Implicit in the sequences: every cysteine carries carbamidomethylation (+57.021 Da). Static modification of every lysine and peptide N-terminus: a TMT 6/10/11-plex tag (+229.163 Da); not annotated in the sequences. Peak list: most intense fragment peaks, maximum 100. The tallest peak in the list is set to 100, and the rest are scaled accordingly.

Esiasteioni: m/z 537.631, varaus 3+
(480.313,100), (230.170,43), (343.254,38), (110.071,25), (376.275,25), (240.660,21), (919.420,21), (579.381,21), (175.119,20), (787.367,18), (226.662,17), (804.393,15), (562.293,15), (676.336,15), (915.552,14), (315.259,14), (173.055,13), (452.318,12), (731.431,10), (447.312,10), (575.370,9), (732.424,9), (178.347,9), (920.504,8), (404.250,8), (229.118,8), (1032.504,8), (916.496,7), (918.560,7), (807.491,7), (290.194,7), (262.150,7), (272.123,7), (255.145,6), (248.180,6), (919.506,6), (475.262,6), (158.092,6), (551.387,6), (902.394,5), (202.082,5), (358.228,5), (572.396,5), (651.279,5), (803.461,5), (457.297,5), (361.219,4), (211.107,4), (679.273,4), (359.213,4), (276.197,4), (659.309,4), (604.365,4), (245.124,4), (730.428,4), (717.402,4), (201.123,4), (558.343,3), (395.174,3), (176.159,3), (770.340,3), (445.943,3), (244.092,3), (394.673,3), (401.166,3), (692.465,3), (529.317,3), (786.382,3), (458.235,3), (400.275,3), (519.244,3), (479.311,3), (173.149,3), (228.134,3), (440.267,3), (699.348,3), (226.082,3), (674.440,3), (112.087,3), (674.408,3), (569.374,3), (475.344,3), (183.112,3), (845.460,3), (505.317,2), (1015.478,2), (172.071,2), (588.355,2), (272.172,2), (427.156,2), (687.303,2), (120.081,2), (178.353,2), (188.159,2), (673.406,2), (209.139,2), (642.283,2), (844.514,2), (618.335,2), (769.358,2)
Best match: IHVLDQNSNVSR
Confidence: 99%
PTMs: only the fixed ones
Molecular formula: C65[13C]4H116N21[15N]O22
Theoretical neutral mass: 1609.8739 Da
Order taken from the database: none
Peaks accounted for: Imm-H = 110.071 | Imm-R-NH3 = 112.087 | y1-NH3+ = 158.092 | y1+ = 175.119 | int(LD-CO) = 201.123 | int(NS) = 202.082 | int(LD) = 229.118 | tag ion = 230.170 | b2++ = 240.660 | int(DQ) = 244.092 | y2-NH3+ = 245.124 | y2+ = 262.150 | b3++ = 290.194 | a1+ = 315.259 | b1+ = 343.254 | y3+ = 361.219 | b5++ = 404.250 | a2+ = 452.318 | y4-NH3+ = 458.235 | y4+ = 475.262 | b2+ = 480.313 | a3+ = 551.387 | y5+ = 562.293 | b3+ = 579.381 | y6-NH3+ = 659.309 | y6+ = 676.336 | b4+ = 692.465 | y7-H2O+ = 786.382 | y7-NH3+ = 787.367 | y7+ = 804.393 | b5+ = 807.491 | y8-NH3+ = 902.394 | y8+ = 919.420 | y9-NH3+ = 1015.478 | y9+ = 1032.504

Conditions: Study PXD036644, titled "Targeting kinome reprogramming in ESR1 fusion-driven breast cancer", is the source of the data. Species listed for the study: Homo sapiens and Mus musculus. The study profiles proteome, phosphoproteome and enriched kinome of estrogen receptor-positive breast cancer patient-derived xenograft tumors, including ESR1 fusion-driven models, to find kinase reprogramming that could be targeted. Tumors were compared in multiplexed TMT experiments with deep fractionation and by targeted kinobead assays. Experimental condition: material: patient-derived xenograft tumor; clinical group: ER-positive breast cancer; fraction: 04. Cleavage enzyme: trypsin. Instrument: LTQ Orbitrap; fragmentation: HCD.